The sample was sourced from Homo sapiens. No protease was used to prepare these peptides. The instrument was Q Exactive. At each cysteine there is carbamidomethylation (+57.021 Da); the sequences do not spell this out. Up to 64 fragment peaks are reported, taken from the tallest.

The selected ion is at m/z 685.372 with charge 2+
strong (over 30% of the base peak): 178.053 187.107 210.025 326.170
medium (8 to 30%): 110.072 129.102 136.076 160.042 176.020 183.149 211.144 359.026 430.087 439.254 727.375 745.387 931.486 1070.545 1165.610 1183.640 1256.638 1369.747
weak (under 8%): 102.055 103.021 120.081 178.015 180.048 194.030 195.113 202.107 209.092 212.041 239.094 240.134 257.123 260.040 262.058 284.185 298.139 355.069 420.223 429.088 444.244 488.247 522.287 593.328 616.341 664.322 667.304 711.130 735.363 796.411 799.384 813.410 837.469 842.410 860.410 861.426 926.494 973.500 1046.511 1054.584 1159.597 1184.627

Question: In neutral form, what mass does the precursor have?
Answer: (m/z − 1.00728) × 2 = 1368.729 Da.

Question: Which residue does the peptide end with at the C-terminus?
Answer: Alanine (A)

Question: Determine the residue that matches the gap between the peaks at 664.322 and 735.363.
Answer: Observed 71.041, residue mass 71.037, matched to alanine (A).

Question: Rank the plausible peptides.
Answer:
1) IPLDPVAGYKEPA (prob. 99%)

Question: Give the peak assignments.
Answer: 102.055 (imm. E); 136.076 (imm. Y); 183.149 (a2+); 187.107 (y2+); 211.144 (b2+); 298.139 (y3-H2O+); 326.170 (internal PLD); 420.223 (internal AGYK); 439.254 (b4+); 444.244 (y4+); 488.247 (internal PVAGY); 522.287 (internal PLDPV); 593.328 (internal PLDPVA); 616.341 (internal PVAGYK); 664.322 (y6+); 735.363 (y7+); 926.494 (b9+); 931.486 (y9+); 1046.511 (y10+); 1054.584 (b10+); 1159.597 (y11+); 1165.610 (b11-H2O+); 1183.640 (b11+); 1256.638 (y12+)